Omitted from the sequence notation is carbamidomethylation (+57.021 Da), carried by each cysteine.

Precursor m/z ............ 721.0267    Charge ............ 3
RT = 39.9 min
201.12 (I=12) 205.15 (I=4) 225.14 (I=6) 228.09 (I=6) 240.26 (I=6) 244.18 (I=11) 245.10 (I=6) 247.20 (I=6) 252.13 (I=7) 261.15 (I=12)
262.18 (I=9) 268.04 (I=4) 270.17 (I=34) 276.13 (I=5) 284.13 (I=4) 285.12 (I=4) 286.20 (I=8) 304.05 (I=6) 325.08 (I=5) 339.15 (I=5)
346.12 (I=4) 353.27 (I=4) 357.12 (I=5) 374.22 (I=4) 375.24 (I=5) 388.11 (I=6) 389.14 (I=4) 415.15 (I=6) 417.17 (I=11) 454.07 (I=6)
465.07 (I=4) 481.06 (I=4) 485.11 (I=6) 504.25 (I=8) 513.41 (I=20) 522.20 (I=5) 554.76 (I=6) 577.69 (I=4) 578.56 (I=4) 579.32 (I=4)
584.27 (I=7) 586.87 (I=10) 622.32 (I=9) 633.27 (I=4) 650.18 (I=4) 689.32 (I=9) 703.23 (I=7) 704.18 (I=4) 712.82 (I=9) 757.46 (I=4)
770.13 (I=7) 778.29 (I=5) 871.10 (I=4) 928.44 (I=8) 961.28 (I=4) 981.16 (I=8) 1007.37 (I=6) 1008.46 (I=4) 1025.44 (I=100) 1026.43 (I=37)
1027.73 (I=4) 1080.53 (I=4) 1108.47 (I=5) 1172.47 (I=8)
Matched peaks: 201.12 -> b2; 244.18 -> y2-H2O; 375.24 -> y3; 522.20 -> y4; 689.32 -> y11(2+); 778.29 -> y6; 981.16 -> y16(2+)
ID: TVVM[+15.9949]VTHEQNEVQQFLDK
Confidence in the match: 90%
Other candidates: none found
Calculated monoisotopic mass: 2160.0521 Da; Precursor error: +2.8 ppm; Bonds covered: 5 of 17; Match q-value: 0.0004; From protein: High-affinity zinc uptake system ATP-binding protein ZnuC (znuC, O34946); Neutral mass: 2160.058 Da; Order not fixed by the main ion series: T1-V2, V3-H7, E8-V12, L16-K18

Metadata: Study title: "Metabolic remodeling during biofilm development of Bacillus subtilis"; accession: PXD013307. Species sampled: Bacillus subtilis subsp. subtilis NCIB 3610 = ATCC 6051 = DSM 10. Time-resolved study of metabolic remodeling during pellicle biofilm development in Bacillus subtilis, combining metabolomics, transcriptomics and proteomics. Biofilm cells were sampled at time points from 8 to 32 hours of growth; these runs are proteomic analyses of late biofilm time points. Cell pellets lysed in 6 M guanidine HCl with heating, methanol precipitation, reduction/alkylation (TCEP/CAA) in urea, overnight trypsin digestion, Strata-X desalting; peptides analysed by nanoLC-MS/MS on Orbitrap instruments. The proteins underwent trypsin digestion. The peptide ions were fragmented by HCD. Low-resolution MS/MS; allow 0.5 m/z on fragment masses.